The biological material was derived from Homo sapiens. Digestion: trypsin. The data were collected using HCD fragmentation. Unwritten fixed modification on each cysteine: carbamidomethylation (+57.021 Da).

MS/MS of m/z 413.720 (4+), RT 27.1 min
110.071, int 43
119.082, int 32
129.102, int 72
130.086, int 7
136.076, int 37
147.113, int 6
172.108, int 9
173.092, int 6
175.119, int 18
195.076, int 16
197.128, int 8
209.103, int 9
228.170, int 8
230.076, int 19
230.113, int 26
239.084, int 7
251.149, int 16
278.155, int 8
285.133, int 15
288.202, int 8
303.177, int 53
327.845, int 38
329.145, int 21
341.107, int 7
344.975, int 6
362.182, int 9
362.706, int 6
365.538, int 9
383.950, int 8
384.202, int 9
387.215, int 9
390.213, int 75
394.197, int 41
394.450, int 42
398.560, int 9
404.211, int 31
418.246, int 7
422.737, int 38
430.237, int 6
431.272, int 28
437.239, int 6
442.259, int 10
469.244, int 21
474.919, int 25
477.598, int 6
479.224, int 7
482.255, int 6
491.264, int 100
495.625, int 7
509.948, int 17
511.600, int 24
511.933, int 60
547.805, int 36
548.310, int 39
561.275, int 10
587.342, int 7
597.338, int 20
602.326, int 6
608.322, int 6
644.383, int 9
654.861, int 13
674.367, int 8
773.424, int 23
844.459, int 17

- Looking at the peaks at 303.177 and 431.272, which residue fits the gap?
  The peaks are 128.095 apart, matching lysine (K) with residue mass 128.095.

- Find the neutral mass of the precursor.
  Taking the proton mass 1.00728 off the m/z and then multiplying by 4 gives 1650.851 Da.

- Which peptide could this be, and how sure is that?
  - TQNDVLHAENVKAGR (prob. 99%)

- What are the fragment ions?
  175.119 -> y1+ +R; 303.177 -> y3+ +AG; 431.272 -> y4+ +K; 644.383 -> y6+ +NV; 773.424 -> y7+ +E; 387.215 -> y7++; 844.459 -> y8+ +A; 422.737 -> y8++; 491.264 -> y9++ +H; 327.845 -> y9+++; 547.805 -> y10++ +L; 365.538 -> y10+++; 597.338 -> y11++ +V; 398.560 -> y11+++; 654.861 -> y12++ +D; 474.919 -> y13+++ +N; 230.113 -> b2+ +TQ; 482.255 -> y9-H2O++; 329.145 -> int. NDV; 110.071 -> H immonium; 548.310 -> y10++ iso1

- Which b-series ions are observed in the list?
  b2.

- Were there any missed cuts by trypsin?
  Total missed: 1 (after K12).

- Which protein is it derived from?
  Radixin (RDX, P35241), residues 545 to 559.

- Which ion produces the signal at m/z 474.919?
  That peak, m/z 474.919, is y13+++: the last 13 residues (NDVLHAENVKAGR), charge 3+.